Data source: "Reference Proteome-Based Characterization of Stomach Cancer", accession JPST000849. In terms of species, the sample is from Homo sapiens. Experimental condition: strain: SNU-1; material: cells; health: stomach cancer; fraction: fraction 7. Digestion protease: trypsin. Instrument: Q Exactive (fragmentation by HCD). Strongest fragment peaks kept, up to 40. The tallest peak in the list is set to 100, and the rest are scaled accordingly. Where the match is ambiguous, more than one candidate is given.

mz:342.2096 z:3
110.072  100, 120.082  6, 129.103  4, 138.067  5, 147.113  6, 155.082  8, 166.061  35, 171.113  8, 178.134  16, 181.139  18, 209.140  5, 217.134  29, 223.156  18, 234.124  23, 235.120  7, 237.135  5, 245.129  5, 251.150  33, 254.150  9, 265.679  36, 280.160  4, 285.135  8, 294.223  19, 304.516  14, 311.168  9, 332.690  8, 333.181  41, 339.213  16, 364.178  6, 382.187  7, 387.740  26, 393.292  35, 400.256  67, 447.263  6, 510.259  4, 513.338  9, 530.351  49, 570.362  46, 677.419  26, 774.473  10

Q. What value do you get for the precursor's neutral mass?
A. In daltons, 1023.607, from (m/z − 1.00728) × 3.

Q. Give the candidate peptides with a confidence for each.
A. LHPFHVIR[+6.0201] (99%)

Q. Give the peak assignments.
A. 181.139 -> y1, 294.223 -> y2, 393.292 -> y3, 530.351 -> y4, 265.679 -> y4++, 677.419 -> y5, 339.213 -> y5++, 774.473 -> y6, 387.740 -> y6++, 304.516 -> y7+++, 251.150 -> b2, 223.156 -> a2, 209.140 -> internal HV-CO, 217.134 -> internal PF-CO, 235.120 -> internal HP, 237.135 -> internal HV, 245.129 -> internal PF, 285.135 -> internal FH, 382.187 -> internal HPF, 110.072 -> imm(H), 120.082 -> imm(F)